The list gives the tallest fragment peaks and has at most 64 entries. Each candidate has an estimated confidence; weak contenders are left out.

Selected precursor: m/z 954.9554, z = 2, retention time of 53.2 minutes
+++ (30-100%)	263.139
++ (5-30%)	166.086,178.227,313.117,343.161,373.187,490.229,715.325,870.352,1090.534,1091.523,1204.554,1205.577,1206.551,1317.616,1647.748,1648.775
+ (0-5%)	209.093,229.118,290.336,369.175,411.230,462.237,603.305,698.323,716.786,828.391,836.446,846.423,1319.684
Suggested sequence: GGLDFLKDDENINSQPF
Match probability: 99%
Molecular formula: C84H125N21O30; Theoretical neutral mass: 1907.8901 Da; Cleavages seen: 8 of 16; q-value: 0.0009; Stretches of unproven order: G1-D4, K7-D8, D9-N11, N13-Q15
Annotation: y(1) (166.086), y(2) (263.139), b(4) (343.161), b(5) (490.229), b(6) (603.305), b(8) (846.423), b(11) (1204.554), b(12) (1317.616), y(3)-H2O (373.187), a(5) (462.237), int LD (229.118)

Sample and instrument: The sample was taken from Pyropia haitanensis. Recorded for this sample: material: thalli; treatment: desiccation to 5% relative water content. Cleaved with trypsin. Instrument and fragmentation method: Orbitrap Fusion Lumos, HCD.